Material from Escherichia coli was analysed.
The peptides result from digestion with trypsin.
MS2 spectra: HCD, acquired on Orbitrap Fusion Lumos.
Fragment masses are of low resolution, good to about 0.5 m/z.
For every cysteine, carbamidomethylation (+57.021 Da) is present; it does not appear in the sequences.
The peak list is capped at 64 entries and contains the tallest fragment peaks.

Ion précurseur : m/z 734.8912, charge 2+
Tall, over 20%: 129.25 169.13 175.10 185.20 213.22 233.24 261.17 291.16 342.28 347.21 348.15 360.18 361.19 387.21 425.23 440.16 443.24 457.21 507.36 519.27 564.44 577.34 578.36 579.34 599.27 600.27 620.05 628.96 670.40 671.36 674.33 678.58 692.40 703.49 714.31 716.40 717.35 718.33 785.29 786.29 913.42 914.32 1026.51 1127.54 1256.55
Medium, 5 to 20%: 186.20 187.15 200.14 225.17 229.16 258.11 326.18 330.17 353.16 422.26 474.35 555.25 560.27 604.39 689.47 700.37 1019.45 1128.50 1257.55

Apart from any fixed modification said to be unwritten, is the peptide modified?
No, there is none to report.

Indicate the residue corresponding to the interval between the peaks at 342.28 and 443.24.
The interval measures 100.96 and matches threonine (T), residue mass 101.05.

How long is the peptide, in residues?
Number of residues: 13.

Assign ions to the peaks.
  175.10 y1+
  185.20 a2+
  213.22 b2+
  258.11 y2-H2O+
  330.17 y3-NH3+
  342.28 b3+
  347.21 y3+
  425.23 b4-H2O+
  443.24 b4+
  457.21 y8++
  564.44 y10++
  599.27 y5+
  600.27 y5+ isotope
  628.96 y11++
  678.58 y12++
  714.31 y6+
  785.29 y7+
  786.29 y7+ isotope
  913.42 y8+
  914.32 y8+ isotope
  1026.51 y9+
  1127.54 y10+
  1128.50 y10+ isotope
  1256.55 y11+
  1257.55 y11+ isotope

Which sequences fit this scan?
LVETLKADHDATR (prob. 0.99)

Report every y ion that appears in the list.
y1, y3, y5, y6, y7, y8, y9, y10, y11 and y12.